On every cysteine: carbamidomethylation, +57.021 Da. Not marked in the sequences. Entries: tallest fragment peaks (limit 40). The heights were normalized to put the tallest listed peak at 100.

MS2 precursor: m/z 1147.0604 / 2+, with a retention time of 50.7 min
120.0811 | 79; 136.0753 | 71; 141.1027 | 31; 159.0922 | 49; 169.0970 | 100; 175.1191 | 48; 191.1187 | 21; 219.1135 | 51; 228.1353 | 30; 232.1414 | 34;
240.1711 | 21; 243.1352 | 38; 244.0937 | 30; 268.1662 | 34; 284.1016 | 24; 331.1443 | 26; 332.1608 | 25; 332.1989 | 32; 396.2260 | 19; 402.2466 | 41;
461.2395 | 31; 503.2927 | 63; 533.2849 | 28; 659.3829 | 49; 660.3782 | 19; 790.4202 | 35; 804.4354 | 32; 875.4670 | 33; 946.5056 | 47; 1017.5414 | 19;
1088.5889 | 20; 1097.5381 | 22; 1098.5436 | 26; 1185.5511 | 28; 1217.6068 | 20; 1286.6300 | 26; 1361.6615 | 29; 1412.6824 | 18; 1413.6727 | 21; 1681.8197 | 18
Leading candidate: AFLEVNEEGSEAAAATAVMAVGR - 0.99
Mods: none | Monoisotopic mass: 2292.1056 Da | Bonds covered: 14 of 22 | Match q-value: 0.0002 | Protein: Antithrombin-III (antithrombin, Q9PTA8) | Protein's organism: Salmo salar | Observed mass: 2292.106 Da | Order not shown by the fragments: A1-F2, V5-E8, G9-S10, T16-V18, A20-V21
Interpreted peaks: Imm-F (120.0811), y1 (175.1191), a2 (191.1187), b2 (219.1135), internal AVG (228.1353), y2 (232.1414), internal LE (243.1352), internal NE (244.0937), b3 (332.1989), y4 (402.2466), b4 (461.2395), y5 (533.2849), y8 (804.4354), y9 (875.4670), y10 (946.5056), y11 (1017.5414), y12 (1088.5889), y13 (1217.6068), y14-18 (1286.6300), y15 (1361.6615)

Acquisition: This sample is of Salmo salar origin. Conditions of this sample: material: blood serum. Protease used: trypsin. Run on Q Exactive, fragmented with HCD.